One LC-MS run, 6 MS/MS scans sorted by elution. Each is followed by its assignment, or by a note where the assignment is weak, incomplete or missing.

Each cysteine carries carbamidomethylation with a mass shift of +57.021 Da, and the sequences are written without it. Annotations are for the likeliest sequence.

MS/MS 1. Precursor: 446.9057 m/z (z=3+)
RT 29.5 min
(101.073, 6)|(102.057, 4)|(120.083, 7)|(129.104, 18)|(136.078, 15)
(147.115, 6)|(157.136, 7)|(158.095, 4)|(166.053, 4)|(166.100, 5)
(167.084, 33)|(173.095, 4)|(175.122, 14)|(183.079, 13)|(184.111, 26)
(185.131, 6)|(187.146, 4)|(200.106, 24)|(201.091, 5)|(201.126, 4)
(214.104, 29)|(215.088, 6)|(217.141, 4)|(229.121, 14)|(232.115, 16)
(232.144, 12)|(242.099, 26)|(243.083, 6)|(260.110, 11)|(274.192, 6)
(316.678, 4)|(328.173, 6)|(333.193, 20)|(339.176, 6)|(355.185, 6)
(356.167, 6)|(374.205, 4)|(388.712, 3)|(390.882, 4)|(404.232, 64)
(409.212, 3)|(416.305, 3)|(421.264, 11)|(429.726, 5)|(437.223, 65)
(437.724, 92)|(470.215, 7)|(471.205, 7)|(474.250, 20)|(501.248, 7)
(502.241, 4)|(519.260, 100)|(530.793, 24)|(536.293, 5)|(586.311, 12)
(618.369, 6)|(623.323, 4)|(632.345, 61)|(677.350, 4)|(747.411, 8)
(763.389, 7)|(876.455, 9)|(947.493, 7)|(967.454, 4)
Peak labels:
ion	m/z
y6	747.411
y6^2	374.205
y7 +Q(+0.98)	876.455
y8 +A	947.493
y8^2	474.250
y9^2 +L	530.793
y7-H2O^2	429.726
Peptide call: DYLAQ(+0.98)KETLEK
Confidence: 60%
Alternatives: none in contention

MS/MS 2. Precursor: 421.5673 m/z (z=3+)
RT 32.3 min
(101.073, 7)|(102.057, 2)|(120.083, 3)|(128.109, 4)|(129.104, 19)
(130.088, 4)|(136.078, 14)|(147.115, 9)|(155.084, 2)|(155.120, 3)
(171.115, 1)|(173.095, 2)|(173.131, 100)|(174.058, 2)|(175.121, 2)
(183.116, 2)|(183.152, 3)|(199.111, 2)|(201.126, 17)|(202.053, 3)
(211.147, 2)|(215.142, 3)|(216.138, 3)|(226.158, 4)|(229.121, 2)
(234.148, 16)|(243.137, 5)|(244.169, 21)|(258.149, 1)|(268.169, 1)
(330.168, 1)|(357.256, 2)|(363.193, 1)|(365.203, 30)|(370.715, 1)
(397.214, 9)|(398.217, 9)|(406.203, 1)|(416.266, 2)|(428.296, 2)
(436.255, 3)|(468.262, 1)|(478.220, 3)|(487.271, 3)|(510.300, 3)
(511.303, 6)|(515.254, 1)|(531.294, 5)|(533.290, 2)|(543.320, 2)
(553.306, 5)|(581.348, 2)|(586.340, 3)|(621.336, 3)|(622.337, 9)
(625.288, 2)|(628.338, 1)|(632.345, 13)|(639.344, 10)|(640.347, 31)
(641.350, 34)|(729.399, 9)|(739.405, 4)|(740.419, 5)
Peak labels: -
Peptide call: not identified

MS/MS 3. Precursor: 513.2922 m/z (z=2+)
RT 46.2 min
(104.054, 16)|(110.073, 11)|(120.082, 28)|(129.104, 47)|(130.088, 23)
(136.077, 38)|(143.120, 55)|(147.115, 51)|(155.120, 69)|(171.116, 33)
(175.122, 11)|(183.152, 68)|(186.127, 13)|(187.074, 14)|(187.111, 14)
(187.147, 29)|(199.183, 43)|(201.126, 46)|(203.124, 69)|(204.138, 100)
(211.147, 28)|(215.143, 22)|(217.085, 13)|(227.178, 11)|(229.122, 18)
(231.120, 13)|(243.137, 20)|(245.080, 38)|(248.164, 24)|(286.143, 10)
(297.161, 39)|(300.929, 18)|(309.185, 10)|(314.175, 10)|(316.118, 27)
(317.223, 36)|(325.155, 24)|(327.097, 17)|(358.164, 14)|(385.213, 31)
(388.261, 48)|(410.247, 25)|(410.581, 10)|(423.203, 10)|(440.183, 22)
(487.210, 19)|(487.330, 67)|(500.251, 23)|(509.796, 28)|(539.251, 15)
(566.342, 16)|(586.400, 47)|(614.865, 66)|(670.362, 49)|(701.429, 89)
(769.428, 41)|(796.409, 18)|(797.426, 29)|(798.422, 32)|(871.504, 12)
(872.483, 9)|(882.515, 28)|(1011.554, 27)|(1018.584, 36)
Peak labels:
ion	m/z
y1 +K	147.115
y2 +G	204.138
y3 +I	317.223
y4 +A	388.261
y5 +V	487.330
y6 +V	586.400
y7 +D	701.429
b4	325.155
b5 +D	440.183
b6 +V	539.251
y1-H2O	129.104
y1-NH3	130.088
y2-H2O	186.127
y2-NH3	187.111
a4	297.161
GLD internal	286.143
DVV internal	314.175
GLDV internal	385.213
Peptide call: D(-18.01)GGLDVVAIGK
Confidence: 85%
Alternatives: none in contention
Precursor mass error: +14.2 ppm
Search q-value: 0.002
Organism: Brochothrix thermosphacta

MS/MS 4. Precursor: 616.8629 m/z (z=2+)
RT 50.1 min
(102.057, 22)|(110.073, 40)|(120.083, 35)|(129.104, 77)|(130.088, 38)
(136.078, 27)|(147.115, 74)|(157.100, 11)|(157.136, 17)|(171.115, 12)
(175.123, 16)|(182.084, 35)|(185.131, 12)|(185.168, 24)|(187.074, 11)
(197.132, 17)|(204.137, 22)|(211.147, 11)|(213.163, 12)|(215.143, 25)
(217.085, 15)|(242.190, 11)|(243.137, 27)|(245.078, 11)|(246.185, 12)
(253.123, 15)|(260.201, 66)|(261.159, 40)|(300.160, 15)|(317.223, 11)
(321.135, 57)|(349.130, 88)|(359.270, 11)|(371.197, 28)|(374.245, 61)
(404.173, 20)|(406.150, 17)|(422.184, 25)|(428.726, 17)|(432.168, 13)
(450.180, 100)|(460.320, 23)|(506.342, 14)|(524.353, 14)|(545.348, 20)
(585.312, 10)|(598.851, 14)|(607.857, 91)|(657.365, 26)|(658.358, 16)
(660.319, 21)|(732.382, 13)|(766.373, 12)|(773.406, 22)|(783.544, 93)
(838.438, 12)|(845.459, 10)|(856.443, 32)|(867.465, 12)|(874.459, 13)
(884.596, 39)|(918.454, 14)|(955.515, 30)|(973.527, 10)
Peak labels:
ion	m/z
y1 +K	147.115
y2 +L	260.201
y3 +V	359.270
y4 +T	460.320
y7 +PLI	783.544
y8 +T	884.596
b3 +N(-17.03)NH	349.130
b4 +T	450.180
b6 +PL	660.319
b7 +I	773.406
b8 +T	874.459
b9 +V	973.527
y1-H2O	129.104
y1-NH3	130.088
y2-H2O	242.190
b4-H2O	432.168
b8-H2O	856.443
b8-H2O^2	428.726
b9-H2O	955.515
a3	321.135
a4	422.184
parent-H2O^2	607.857
VL-CO internal	185.168
IT-H2O internal	197.132
PL internal	211.147
VL internal	213.163
IT internal	215.143
PLITV internal	524.353
imm. H	110.073
Peptide call: N(-17.03)NHTPLITVLK
Confidence: 35%
Alternatives: NN(-17.03)HTPLITVLK, probability 35%

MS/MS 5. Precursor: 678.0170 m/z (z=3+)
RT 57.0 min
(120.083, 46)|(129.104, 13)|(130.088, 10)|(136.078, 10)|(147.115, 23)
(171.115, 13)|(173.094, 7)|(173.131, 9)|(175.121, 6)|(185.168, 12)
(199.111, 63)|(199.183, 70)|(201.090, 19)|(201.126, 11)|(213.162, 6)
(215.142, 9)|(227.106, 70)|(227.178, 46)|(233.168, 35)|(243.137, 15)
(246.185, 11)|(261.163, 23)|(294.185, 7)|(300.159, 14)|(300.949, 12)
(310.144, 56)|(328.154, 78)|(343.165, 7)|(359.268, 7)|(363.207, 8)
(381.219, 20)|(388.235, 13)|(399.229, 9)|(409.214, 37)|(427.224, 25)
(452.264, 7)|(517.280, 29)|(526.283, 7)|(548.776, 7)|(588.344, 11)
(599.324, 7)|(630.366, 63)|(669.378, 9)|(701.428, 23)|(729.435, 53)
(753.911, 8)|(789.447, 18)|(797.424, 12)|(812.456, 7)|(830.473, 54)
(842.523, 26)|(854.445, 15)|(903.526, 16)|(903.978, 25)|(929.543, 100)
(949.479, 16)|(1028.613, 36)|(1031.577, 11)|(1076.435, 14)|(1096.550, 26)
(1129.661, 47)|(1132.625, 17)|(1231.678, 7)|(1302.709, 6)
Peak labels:
ion	m/z
y1 +R	175.121
y3 +NV	388.235
y4 +E	517.280
y5 +L	630.366
y6 +V	729.435
y7 +L	842.523
b2 +AE	201.090
b10	1076.435
a2	173.094
Peptide call: AEIETMNDGDILVLENVR at M+1
Confidence: 90%
Alternatives: none in contention
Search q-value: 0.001
Organism: Brochothrix thermosphacta

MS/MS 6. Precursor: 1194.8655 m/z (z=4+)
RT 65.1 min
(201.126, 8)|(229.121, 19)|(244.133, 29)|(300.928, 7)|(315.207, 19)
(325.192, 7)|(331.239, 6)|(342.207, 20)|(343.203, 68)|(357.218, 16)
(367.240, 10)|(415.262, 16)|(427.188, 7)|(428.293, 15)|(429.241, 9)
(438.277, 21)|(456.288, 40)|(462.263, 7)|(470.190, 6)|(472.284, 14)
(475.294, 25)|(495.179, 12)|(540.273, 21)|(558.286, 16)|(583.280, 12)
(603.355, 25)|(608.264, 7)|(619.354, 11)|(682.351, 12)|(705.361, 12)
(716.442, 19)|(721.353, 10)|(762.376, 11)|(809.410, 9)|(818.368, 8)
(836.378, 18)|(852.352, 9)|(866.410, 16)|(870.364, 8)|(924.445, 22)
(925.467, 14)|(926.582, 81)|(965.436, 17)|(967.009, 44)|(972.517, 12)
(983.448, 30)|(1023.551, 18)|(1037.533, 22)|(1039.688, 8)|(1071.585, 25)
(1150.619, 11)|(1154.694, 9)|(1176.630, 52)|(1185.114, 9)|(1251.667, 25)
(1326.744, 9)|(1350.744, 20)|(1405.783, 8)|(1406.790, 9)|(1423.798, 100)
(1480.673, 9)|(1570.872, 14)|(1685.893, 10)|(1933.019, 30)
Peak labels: -
Peptide call: none found

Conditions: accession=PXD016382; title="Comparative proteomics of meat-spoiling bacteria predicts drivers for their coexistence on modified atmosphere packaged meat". Experimental condition: material: bacterial cells; medium: meat simulation medium; time: exponential growth phase. Proteolysis was carried out with trypsin. Acquisition: HCD on Q Exactive HF-X.